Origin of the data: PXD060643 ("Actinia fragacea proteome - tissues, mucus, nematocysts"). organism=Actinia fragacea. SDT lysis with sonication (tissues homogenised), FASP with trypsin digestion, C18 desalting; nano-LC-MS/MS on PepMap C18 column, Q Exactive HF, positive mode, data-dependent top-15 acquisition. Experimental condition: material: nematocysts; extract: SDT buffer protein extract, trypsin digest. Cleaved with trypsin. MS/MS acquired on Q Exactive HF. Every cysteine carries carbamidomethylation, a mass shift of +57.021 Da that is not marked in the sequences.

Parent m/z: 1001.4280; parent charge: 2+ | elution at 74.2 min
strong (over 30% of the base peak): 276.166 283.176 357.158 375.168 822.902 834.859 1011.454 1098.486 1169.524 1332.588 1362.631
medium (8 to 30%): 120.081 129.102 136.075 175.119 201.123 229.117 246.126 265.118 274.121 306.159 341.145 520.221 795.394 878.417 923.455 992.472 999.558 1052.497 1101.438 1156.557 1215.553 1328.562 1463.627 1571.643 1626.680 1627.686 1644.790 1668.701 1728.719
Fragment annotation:
m/z 175.119: y1 +R
m/z 1101.438: y8
m/z 1328.562: y10 +LN
m/z 1571.643: y13 +GGE
m/z 1668.701: y14 +P
m/z 834.859: y14++
m/z 306.159: a2
m/z 120.081: immonium F
m/z 136.075: immonium Y
Leading candidate: WFPGGELNTCYNCLDR - probable
Modified residues: only the fixed ones | Chemical formula: C87H124N24O27S2 | Calculated mass: 2000.8509 Da | Error: -4.7 ppm | Explained intensity: 16% | Backbone bonds with an ion: 5 of 15 | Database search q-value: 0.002 | Protein match: Acyl-CoA synthetase short-chain family member 3, mitochondrial (LOC116286480, A0A6P8H0F5) | Position in protein: 104-119
Probable second peptide in the scan: CLTYMYASPMGFTSDTR, 2+, precursor 1000.93. Ions: b2 274.121, y2 276.166, b3 375.168, y9 1011.454, y10 1098.486, y11 1169.524, y12 1332.588, y13 1463.627, y14 1626.680